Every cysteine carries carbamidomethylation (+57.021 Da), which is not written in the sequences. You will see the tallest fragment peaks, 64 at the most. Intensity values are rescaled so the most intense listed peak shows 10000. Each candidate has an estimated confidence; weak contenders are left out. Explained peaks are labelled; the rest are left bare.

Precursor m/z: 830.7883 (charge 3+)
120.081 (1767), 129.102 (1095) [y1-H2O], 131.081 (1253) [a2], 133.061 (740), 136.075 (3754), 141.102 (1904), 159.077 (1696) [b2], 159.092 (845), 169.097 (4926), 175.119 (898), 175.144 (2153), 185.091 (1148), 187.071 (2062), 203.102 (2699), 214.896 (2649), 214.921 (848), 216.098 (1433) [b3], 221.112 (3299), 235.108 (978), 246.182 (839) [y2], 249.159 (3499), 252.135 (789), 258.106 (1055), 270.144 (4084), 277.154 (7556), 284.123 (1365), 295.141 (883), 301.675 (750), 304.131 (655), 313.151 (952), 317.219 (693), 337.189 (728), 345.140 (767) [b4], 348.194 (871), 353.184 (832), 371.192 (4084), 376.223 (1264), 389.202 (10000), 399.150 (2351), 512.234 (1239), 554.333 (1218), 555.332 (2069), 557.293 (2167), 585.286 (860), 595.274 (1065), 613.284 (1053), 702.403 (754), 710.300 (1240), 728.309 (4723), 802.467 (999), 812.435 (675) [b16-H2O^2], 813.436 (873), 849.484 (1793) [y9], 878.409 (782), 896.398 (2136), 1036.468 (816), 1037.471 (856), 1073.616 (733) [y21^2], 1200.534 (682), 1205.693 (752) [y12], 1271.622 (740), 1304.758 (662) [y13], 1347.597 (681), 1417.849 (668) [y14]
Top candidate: SAGEATETLNVIVLDKPGPPTGPVK (very likely, 90%)
Modified residues: none
Formula: C110H184N28O37
Bond coverage: 8 of 24
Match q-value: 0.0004
Source protein: Titin (Ttn, A2ASS6)
Position in protein: 24014-24038
Organism: Mus musculus
Neutral mass: 2489.343 Da
Residues whose order the peaks leave open: S1-A2, A5-V11, L14-K16, P17-P23, V24-K25

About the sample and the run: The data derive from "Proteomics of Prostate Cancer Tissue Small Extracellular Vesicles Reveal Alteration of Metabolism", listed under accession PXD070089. The sample was taken from Mus musculus. Conditions of this sample: material: prostate tissue small extracellular vesicles; extract: ultracentrifugation with iodixanol density cushion. Protease for the digest: trypsin. Tandem mass spectra were obtained on Q Exactive HF by means of HCD fragmentation.